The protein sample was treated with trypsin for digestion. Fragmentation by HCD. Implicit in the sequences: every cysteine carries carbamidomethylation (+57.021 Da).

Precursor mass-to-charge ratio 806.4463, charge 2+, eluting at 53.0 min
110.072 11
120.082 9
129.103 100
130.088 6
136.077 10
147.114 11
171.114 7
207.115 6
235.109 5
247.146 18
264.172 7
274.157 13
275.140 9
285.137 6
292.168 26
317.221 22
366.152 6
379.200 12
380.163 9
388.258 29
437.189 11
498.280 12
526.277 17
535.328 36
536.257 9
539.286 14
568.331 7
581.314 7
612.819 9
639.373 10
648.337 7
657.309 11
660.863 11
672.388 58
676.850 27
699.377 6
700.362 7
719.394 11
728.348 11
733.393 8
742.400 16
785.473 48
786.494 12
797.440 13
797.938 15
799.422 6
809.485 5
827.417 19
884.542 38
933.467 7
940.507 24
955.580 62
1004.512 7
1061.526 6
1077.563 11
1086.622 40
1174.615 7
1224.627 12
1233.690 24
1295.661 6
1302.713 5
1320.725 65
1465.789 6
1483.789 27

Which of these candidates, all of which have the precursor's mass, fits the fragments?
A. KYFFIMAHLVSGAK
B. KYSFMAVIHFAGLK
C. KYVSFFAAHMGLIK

B.

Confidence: near certain
What each peak is: 110.072 = immonium H, 120.082 = immonium F, 129.103 = y1-H2O, 130.088 = y1-NH3, 136.077 = immonium Y, 147.114 = y1, 171.114 = int. AV, 207.115 = int. SF-CO, 235.109 = int. SF, 264.172 = a2, 274.157 = b2-H2O, 275.140 = b2-NH3, 285.137 = int. HF, 292.168 = b2, 317.221 = y3, 366.152 = int. SFM, 379.200 = b3, 388.258 = y4, 437.189 = int. SFMA, 535.328 = y5, 539.286 = b9 2+, 612.819 = b10 2+, 648.337 = b11 2+, 657.309 = b5, 660.863 = y12 2+, 672.388 = y6, 676.850 = b12 2+, 728.348 = b6, 733.393 = b13 2+, 742.400 = y13 2+, 785.473 = y7, 797.440 = precursor-H2O 2+, 797.938 = precursor-NH3 2+, 799.422 = a7, 827.417 = b7, 884.542 = y8, 940.507 = b8, 955.580 = y9, 1077.563 = b9, 1086.622 = y10, 1224.627 = b10, 1233.690 = y11, 1295.661 = b11, 1302.713 = y12-H2O, 1320.725 = y12, 1465.789 = b13, 1483.789 = y13